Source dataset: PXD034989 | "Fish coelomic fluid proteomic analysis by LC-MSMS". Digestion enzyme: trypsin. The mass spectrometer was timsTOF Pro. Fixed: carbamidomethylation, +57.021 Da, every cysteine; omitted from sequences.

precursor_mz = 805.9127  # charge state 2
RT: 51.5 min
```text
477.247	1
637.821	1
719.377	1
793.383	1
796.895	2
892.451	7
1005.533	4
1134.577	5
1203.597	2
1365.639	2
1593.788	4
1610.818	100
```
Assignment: REYSVGTVLECAVK
Certainty: 0.90
Chemical formula: C69H115N19O23S | Error: -1.6 ppm | Matched intensity: 93% | Backbone bonds with an ion: 5 of 13 | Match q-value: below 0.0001 | Measured neutral mass: 1609.811 Da
Peaks accounted for: 477.247 = y4 | 719.377 = y6 | 793.383 = b7 | 892.451 = b8 | 1005.533 = b9 | 1134.577 = b10 | 1365.639 = b12 | 1610.818 = prec